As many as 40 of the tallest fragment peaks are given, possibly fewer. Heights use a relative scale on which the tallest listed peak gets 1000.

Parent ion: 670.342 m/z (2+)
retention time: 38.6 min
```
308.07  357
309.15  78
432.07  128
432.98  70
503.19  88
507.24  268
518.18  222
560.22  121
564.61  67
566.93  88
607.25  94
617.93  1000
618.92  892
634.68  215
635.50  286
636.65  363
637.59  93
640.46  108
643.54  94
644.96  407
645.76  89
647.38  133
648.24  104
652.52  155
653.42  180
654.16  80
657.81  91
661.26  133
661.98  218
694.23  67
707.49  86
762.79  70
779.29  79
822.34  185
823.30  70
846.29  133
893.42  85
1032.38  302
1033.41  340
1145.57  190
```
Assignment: [Carbamidomethyl]-HLWNVDVQGSK
Confidence: 65%
Lower-ranked matches: H[Carbamidomethyl]LWNVDVQGSK, probability 25%
Localization is not certain.
What each peak is for the first candidate: 308.07 is b2; 518.18 is y5; 661.26 is p-H2O++; 822.34 is b6; 823.30 is b6 isotope; 846.29 is y8; 893.42 is a7; 1032.38 is y9; 1145.57 is y10

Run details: Sample details: material: liver. Enzyme: trypsin. For these spectra the fragmentation method was CID. Low-resolution MS/MS; allow 0.5 m/z on fragment masses.